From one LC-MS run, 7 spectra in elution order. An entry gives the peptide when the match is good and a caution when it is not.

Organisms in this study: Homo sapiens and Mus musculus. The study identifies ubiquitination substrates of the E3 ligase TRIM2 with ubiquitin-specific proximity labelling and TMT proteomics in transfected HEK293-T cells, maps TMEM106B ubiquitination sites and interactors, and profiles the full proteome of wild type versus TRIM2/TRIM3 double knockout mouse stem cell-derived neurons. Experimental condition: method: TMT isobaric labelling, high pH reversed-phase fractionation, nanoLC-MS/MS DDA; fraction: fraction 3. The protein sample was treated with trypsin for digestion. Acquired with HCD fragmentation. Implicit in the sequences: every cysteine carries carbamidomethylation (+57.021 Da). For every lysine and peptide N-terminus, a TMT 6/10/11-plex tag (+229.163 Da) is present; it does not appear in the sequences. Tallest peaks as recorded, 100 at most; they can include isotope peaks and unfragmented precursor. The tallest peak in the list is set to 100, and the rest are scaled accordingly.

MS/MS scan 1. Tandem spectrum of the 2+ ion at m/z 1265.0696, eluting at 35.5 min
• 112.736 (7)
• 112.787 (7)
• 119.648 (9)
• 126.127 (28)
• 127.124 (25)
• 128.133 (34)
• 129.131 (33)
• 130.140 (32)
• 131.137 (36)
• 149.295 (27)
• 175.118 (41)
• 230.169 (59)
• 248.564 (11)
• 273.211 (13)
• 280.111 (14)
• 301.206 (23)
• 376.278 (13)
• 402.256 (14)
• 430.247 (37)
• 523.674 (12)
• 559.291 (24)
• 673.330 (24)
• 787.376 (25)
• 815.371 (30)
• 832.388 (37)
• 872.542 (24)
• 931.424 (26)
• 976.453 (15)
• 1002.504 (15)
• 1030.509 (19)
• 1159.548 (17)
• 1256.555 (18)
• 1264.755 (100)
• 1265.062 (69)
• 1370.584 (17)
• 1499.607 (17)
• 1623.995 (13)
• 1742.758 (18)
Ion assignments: 175.118 y1, 832.388 y7, 976.453 y9, 1370.584 y13, 1499.607 y14, 1742.758 y17, 301.206 b1, 430.247 b2, 559.291 b3, 673.330 b4, 787.376 b5, 931.424 b7, 1030.509 b8, 1159.548 b9, 815.371 y7-NH3, 273.211 a1, 402.256 a2, 1002.504 a8, 1256.555 parent-NH3++, 1265.062 parent++, 230.169 tag ion, 126.127 reporter, 127.124 reporter, 128.133 reporter, 129.131 reporter, 130.140 reporter, 131.137 reporter
Best match: AEENNSGVESSGYGSPGPTW[Trp->Kynurenin]DR - fair
Observed mass: 2528.125 Da

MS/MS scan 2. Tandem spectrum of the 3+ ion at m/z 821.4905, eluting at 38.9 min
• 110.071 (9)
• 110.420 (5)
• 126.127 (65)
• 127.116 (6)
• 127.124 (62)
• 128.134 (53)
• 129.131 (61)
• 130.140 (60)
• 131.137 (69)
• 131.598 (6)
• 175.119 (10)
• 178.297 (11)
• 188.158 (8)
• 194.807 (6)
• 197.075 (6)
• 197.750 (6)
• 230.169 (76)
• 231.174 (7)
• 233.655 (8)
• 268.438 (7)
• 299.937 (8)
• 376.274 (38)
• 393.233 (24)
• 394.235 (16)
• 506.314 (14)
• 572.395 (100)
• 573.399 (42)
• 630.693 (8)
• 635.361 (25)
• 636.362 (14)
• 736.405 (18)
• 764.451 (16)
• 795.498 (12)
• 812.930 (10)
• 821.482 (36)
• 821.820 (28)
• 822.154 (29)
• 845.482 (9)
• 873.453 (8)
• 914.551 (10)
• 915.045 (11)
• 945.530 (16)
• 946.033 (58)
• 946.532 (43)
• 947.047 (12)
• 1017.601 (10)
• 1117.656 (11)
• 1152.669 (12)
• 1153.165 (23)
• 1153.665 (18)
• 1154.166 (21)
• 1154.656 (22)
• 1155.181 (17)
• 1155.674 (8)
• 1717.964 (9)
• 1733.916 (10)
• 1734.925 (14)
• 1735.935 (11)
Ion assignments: 376.274 y1, 572.395 y3, 393.233 b1, 506.314 b2, 635.361 b3, 736.405 b4, 873.453 b5, 945.530 b12++, 764.451 internal PPKPD, 110.071 imm H, 230.169 tag ion, 126.127 reporter, 127.124 reporter, 128.134 reporter, 129.131 reporter, 130.140 reporter, 131.137 reporter, 231.174 tag ion M+1, 573.399 y3 M+1, 636.362 b3 M+1, 946.033 b12++ M+1, 946.532 b12++ M+2
Best match: YLETHPRPPKPDPVK selected as M+1 - firm
Chemical formula: C106[13C]12H188N25[15N]3O28
Explained intensity: 66%
Bond coverage: 7 of 14
Observed mass: 2461.450 Da (M+1 peak)

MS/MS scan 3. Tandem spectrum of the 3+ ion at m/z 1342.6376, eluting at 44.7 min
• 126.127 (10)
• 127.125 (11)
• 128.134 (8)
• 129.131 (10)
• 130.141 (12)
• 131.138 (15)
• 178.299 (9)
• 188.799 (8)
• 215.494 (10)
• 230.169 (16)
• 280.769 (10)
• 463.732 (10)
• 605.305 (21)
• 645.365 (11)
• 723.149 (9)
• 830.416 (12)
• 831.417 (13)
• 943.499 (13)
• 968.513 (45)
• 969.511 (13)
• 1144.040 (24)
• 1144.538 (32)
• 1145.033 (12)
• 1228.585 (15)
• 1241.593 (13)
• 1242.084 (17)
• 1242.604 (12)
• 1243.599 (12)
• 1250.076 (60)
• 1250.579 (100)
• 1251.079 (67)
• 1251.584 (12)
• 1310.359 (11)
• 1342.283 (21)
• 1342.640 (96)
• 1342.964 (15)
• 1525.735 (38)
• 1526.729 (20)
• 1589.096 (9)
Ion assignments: 645.365 y6, 968.513 y9, 1144.040 y22++, 1250.076 y24++, 605.305 b5, 830.416 b7, 943.499 b8, 1525.735 b14, 230.169 tag ion, 126.127 reporter, 127.125 reporter, 128.134 reporter, 129.131 reporter, 130.141 reporter, 131.138 reporter, 831.417 b7 M+1, 969.511 y9 M+1, 1144.538 y22++ M+1, 1145.033 y22++ M+2, 1250.579 y24++ M+1, 1251.079 y24++ M+2, 1251.584 y24++ M+3, 1526.729 b14 M+1
Best match: GSGSSPQLANNPADPDREAEEESASASTAPPEGTQLAR selected as M+2 - tentative; alternatively GSGSSPQLANN[Deamidated]PADPDREAEEESASASTAPPEGTQLAR selected as M+1 - speculative
A deamidated peptide is hard to tell from a heavier isotope of the unmodified one.
Observed mass: 4024.891 Da (M+2 peak)

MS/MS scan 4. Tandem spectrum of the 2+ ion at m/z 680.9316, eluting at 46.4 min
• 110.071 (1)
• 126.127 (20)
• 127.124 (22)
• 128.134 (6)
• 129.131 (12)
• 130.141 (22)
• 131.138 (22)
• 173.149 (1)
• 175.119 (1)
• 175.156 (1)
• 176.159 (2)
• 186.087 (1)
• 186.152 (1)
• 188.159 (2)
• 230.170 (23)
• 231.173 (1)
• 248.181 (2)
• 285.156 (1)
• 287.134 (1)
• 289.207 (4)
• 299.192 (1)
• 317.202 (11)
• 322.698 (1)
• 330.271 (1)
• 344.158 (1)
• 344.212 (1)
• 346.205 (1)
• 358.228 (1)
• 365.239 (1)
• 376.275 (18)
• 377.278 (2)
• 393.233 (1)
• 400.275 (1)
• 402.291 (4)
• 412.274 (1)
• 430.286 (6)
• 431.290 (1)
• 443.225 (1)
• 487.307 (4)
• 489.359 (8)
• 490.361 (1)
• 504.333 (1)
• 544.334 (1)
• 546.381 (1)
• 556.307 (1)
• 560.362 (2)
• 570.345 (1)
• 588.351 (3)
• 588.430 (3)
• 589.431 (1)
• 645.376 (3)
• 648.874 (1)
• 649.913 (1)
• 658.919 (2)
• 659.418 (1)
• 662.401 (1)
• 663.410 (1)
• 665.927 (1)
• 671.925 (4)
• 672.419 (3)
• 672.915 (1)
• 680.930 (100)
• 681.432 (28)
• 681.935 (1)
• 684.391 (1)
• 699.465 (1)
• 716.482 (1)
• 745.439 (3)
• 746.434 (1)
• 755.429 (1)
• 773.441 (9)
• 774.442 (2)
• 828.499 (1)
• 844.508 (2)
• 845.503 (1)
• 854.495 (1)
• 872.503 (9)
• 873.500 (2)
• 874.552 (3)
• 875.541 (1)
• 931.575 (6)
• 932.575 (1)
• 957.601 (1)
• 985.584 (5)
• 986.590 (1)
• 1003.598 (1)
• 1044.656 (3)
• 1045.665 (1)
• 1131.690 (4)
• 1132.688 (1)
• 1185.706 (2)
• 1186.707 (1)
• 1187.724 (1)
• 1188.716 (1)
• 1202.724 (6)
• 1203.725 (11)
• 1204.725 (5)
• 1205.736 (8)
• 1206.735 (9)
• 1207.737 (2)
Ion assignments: 376.275 y1, 489.359 y2, 588.430 y3, 716.482 y4, 874.552 y6, 931.575 y7, 1044.656 y8, 317.202 b1, 430.286 b2, 487.307 b3, 588.351 b4, 645.376 b5, 773.441 b6, 872.503 b7, 985.584 b8, 699.465 y4-NH3, 412.274 b2-H2O, 570.345 b4-H2O, 755.429 b6-H2O, 854.495 b7-H2O, 289.207 a1, 402.291 a2, 560.362 a4, 745.439 a6, 844.508 a7, 671.925 parent-H2O++, 680.930 parent++, 186.087 internal GQ, 285.156 internal GQV, 287.134 internal TGQ, 344.158 internal GTGQ, 230.170 tag ion, 126.127 reporter, 127.124 reporter, 128.134 reporter, 129.131 reporter, 130.141 reporter, 131.138 reporter, 231.173 tag ion M+1, 377.278 y1 M+1, 431.290 b2 M+1, 490.361 y2 M+1, 589.431 y3 M+1, 681.432 parent++ M+1, 681.935 parent++ M+2, 774.442 b6 M+1, 845.503 a7 M+1, 873.500 b7 M+1, 932.575 y7 M+1, 986.590 b8 M+1, 1045.665 y8 M+1
Best match: SLGTGQVIK - firm
Chemical formula: C55[13C]8H111N13[15N]2O17
Precursor mass error: -0.4 ppm
Explained intensity: 83%
Bond coverage: 8 of 8
Observed mass: 1359.849 Da

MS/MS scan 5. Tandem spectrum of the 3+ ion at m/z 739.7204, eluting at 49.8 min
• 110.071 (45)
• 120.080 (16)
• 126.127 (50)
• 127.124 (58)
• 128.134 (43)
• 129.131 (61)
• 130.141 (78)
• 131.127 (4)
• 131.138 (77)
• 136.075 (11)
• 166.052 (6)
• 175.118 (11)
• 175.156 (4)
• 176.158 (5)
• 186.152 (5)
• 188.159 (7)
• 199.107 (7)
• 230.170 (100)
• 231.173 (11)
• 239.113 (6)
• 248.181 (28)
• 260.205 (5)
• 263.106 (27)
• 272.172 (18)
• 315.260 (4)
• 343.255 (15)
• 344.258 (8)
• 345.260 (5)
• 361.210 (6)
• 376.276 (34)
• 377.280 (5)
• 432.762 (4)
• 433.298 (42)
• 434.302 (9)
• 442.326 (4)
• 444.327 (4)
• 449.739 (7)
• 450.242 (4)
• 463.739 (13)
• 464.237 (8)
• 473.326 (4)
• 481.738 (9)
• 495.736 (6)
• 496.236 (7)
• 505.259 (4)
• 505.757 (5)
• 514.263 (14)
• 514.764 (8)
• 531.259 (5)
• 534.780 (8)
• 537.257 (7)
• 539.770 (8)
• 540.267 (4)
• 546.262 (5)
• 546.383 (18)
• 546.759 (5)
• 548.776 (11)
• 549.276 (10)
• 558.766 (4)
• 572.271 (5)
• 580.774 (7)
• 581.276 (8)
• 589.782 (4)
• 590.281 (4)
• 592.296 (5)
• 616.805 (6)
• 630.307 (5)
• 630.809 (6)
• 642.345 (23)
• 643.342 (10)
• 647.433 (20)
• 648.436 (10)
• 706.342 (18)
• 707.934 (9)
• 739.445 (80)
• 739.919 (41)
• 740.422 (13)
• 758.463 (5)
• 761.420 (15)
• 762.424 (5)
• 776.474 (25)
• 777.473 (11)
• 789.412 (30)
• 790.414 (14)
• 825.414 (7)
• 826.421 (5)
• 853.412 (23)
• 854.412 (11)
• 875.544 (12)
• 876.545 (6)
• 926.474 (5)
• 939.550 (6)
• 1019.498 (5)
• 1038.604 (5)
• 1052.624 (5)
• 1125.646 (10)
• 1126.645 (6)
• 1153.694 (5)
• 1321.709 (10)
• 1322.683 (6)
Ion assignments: 376.276 y1, 433.298 y2, 546.383 y3, 647.433 y4, 776.474 y5, 875.544 y6, 1038.604 y7, 1125.646 y8, 592.296 b3, 706.342 b4, 853.412 b5, 495.736 b6++, 546.262 b7++, 589.782 b8++, 758.463 y5-H2O, 642.345 b4-CH4SO, 789.412 b5-CH4SO, 926.474 b6-CH4SO, 537.257 b7-H2O++, 580.774 b8-H2O++, 825.414 a5, 110.071 imm H, 120.080 imm F, 136.075 imm Y, 230.170 tag ion, 126.127 reporter, 127.124 reporter, 128.134 reporter, 129.131 reporter, 130.141 reporter, 131.138 reporter, 231.173 tag ion M+1, 377.280 y1 M+1, 434.302 y2 M+1, 496.236 b6++ M+1, 546.759 b7++ M+1, 581.276 b8-H2O++ M+1, 590.281 b8++ M+1, 648.436 y4 M+1, 777.473 y5 M+1, 790.414 b5-CH4SO M+1, 826.421 a5 M+1, 854.412 b5 M+1, 876.545 y6 M+1, 1126.645 y8 M+1
Best match: M[Oxidation]SQNFHTSYVETLGK selected as M+1 - firm
Chemical formula: C92[13C]8H156N22[15N]2O30S
Explained intensity: 64%
Bond coverage: 12 of 14
Observed mass: 2216.139 Da (M+1 peak)

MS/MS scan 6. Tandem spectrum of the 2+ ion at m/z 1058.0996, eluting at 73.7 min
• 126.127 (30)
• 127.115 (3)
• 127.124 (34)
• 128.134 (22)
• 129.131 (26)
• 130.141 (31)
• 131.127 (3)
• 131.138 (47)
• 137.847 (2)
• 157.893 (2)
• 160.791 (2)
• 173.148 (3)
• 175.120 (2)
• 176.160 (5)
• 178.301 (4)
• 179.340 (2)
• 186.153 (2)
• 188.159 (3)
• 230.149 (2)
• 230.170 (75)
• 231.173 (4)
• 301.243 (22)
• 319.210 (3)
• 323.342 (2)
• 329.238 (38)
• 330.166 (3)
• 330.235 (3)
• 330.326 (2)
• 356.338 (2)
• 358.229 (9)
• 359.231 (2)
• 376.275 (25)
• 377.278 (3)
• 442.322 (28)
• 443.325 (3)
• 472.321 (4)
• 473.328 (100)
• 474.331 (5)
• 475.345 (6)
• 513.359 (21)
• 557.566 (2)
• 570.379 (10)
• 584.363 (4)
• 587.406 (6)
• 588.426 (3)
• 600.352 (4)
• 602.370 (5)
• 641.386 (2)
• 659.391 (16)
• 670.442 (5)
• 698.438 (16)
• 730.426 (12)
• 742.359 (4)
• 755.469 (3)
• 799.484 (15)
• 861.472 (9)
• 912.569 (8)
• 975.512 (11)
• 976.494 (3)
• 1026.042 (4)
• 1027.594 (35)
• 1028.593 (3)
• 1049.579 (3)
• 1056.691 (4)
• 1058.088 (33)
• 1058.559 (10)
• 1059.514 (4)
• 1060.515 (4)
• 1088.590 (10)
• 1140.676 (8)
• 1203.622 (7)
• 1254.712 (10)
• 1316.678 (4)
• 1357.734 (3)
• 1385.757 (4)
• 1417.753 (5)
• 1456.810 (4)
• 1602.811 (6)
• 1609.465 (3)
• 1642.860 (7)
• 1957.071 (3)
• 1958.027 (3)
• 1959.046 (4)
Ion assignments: 376.275 y1, 473.328 y2, 602.370 y3, 659.391 y4, 730.426 y5, 861.472 y6, 975.512 y7, 1088.590 y8, 1203.622 y9, 1417.753 y11, 329.238 b1, 442.322 b2, 513.359 b3, 570.379 b4, 698.438 b5, 799.484 b6, 912.569 b7, 1027.594 b8, 1140.676 b9, 1254.712 b10, 1385.757 b11, 1456.810 b12, 1642.860 b14, 584.363 y3-H2O, 641.386 y4-H2O, 301.243 a1, 670.442 a5, 1049.579 parent-NH3++, 330.166 internal TLD, 230.170 tag ion, 126.127 reporter, 127.124 reporter, 128.134 reporter, 129.131 reporter, 130.141 reporter, 131.138 reporter, 231.173 tag ion M+1, 377.278 y1 M+1, 443.325 b2 M+1, 474.331 y2 M+1, 1028.593 b8 M+1
Best match: VLAGQTLDINMAGEPK - firm
Chemical formula: C87[13C]8H161N21[15N]2O28S
Precursor mass error: +1.7 ppm
Explained intensity: 81%
Bond coverage: 15 of 15
Observed mass: 2114.185 Da

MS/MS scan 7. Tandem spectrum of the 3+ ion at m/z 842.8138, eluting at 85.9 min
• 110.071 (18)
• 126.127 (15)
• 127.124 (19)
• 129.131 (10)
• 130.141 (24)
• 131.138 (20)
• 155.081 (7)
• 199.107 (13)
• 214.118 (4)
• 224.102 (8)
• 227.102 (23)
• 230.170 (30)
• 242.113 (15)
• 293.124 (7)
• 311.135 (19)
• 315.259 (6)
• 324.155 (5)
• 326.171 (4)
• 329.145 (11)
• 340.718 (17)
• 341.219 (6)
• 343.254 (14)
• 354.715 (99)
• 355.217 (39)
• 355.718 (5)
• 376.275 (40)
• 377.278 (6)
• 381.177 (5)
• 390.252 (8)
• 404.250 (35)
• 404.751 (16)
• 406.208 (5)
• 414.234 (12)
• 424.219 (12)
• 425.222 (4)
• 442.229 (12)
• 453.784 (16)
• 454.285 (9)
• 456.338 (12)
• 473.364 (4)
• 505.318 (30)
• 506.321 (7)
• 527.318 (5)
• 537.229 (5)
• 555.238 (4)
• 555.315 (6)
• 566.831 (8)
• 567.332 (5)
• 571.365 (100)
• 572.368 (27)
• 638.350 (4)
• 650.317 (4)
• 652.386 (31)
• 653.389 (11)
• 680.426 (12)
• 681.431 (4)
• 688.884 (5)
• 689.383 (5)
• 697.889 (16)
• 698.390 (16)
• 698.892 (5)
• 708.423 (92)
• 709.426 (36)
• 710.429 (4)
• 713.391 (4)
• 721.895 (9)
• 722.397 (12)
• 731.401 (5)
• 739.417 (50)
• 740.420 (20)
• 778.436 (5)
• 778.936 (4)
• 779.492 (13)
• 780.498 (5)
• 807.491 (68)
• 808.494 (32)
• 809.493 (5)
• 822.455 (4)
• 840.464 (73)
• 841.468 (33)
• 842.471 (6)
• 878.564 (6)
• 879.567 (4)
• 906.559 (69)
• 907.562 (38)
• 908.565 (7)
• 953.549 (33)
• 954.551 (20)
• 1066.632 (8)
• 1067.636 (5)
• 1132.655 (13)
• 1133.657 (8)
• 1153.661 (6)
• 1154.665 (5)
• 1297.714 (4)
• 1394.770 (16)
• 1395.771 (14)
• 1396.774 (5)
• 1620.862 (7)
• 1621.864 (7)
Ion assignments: 376.275 y1, 505.318 y2, 652.386 y3, 739.417 y4, 840.464 y5, 953.549 y6, 1066.632 y7, 1153.661 y8, 1297.714 y10, 1394.770 y11, 697.889 y11++, 1620.862 y13, 343.254 b1, 456.338 b2, 571.365 b3, 708.423 b4, 354.715 b4++, 807.491 b5, 404.250 b5++, 906.559 b6, 453.784 b6++, 1132.655 b8, 566.831 b8++, 722.397 y4-NH3, 822.455 y5-H2O, 688.884 y11-H2O++, 721.895 b12-H2O++, 778.436 b13-H2O++, 315.259 a1, 680.426 a4, 779.492 a5, 878.564 a6, 155.081 internal PG, 199.107 internal PE-CO, 224.102 internal PGS-H2O, 227.102 internal PE, 242.113 internal PGS, 324.155 internal PEP, 326.171 internal VPE, 329.145 internal PGSS, 381.177 internal PEPG, 442.229 internal PGSSL, 555.238 internal PEPGSS, 555.315 internal PGSSLL, 110.071 imm H, 230.170 tag ion, 126.127 reporter, 127.124 reporter, 129.131 reporter, 130.141 reporter, 131.138 reporter, 355.217 b4++ M+1, 355.718 b4++ M+2, 377.278 y1 M+1, 404.751 b5++ M+1, 454.285 b6++ M+1, 506.321 y2 M+1, 567.332 b8++ M+1, 572.368 b3 M+1, 653.389 y3 M+1, 681.431 a4 M+1, 689.383 y11-H2O++ M+1, 698.390 y11++ M+1, 698.892 y11++ M+2, 709.426 b4 M+1, 710.429 b4 M+2, 740.420 y4 M+1, 778.936 b13-H2O++ M+1, 780.498 a5 M+1, 808.494 b5 M+1, 809.493 b5 M+2, 841.468 y5 M+1, 842.471 y5 M+2, 879.567 a6 M+1, 907.562 b6 M+1, 908.565 b6 M+2, 954.551 y6 M+1, 1067.636 y7 M+1, 1133.657 b8 M+1, 1154.665 y8 M+1, 1395.771 y11 M+1, 1396.774 y11 M+2, 1621.864 y13 M+1
Best match: IIDHVVPEPGSSLLTSFEK - firm
Chemical formula: C110[13C]8H190N24[15N]2O34
Precursor mass error: +1.9 ppm
Explained intensity: 93%
Bond coverage: 16 of 18
Observed mass: 2525.420 Da